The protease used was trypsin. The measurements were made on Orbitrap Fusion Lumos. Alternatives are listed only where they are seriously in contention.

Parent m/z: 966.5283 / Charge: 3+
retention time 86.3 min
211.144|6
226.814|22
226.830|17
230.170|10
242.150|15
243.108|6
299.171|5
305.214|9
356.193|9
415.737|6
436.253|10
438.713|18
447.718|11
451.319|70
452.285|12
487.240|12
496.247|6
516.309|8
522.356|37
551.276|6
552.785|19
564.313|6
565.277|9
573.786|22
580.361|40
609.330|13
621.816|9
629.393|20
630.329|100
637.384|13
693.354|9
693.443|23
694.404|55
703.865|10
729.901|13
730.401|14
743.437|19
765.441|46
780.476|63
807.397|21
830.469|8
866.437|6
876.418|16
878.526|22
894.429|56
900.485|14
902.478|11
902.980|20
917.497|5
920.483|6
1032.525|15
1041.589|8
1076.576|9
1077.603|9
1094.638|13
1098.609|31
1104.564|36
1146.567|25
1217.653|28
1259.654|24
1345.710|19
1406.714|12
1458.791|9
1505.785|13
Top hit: (tmtpro)-MQENSPLLQLQNVGYLAGDAK(tmtpro)
Assignment confidence: very strong
Mods: a TMTpro tag on the N-terminus and a TMTpro tag on K21
Formula: C115[13C]14H211N29[15N]4O39S
Monoisotopic mass: 2896.5614 Da
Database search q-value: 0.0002
Stretches of unproven order: P6-L7, Q11-V13
Ion assignments:
- int. LAG, 242.150
- intact tag, 305.214
- int. LQN, 356.193
- b1, 436.253
- y1, 451.319
- int. PLLQ, 452.285
- y2, 522.356
- b2, 564.313
- y3, 637.384
- b3, 693.354
- y4, 694.404
- y5, 765.441
- b4, 807.397
- a5, 866.437
- b5-H2O, 876.418
- y6, 878.526
- b5, 894.429
- y7, 1041.589
- a7, 1076.576
- y8, 1098.609
- b7, 1104.564
- b8, 1217.653
- b9, 1345.710
- b10, 1458.791